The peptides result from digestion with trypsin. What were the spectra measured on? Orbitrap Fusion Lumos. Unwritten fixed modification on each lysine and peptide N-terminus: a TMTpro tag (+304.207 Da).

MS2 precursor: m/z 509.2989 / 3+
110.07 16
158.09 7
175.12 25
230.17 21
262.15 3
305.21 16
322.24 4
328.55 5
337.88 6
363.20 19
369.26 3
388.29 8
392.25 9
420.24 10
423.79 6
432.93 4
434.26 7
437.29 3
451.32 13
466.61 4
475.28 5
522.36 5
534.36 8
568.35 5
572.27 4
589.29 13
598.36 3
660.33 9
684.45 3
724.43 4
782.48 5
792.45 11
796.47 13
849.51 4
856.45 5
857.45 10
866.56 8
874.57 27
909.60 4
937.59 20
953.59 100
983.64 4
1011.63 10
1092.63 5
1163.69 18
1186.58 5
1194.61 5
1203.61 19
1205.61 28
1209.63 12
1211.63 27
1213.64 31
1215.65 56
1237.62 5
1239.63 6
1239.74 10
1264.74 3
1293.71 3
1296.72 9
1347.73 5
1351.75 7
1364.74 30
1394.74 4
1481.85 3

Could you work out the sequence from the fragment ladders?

Neutral precursor mass: 1524.875 Da, from m/z 509.2989 at charge 3+.

y-ion series, C-terminus onward, starting at 19.018 (water plus a proton):
y1 175.12: +156.10 = R
y2 262.15: +87.03 = S
y3 363.20: +101.05 = T
y5 589.29: +226.09 = maybe E + P; order not shown
y6 660.33: +71.04 = A
y7 1092.63: +432.30 = K(+304.21)
Gap from the last y ion to MH+: 433.25 = E with the terminal +304.21

We read the b series from the N-terminus, starting from a proton (1.007):
b1 434.26: +433.25 = E with the terminal +304.21
b2 866.56: +432.30 = K(+304.21)
b3 937.59: +71.03 = A
b5 1163.69: +226.10 = maybe E + P; order not shown
b6 1264.74: +101.05 = T
Subtracting water and the last b ion from MH+: 243.13 = maybe R + S; order not shown

Reading, N- to C-terminus: EKA[226.10 Da]TSR (unresolved stretches are given as masses).

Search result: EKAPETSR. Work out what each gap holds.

PE weighs 226.095, for the gap of 226.10.
Peptide mass: 1524.876 Da (calculated).

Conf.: confident, 99%
Marked peaks:
- y1+, 175.12
- y2+, 262.15
- y3+, 363.20
- y5+, 589.29
- y6+, 660.33
- y7+, 1092.63
- b1+, 434.26
- b2+, 866.56
- b3+, 937.59
- b5+, 1163.69
- b6+, 1264.74
- y1-NH3+, 158.09
- y5-NH3+, 572.27
- a3+, 909.60
- whole tag, 305.21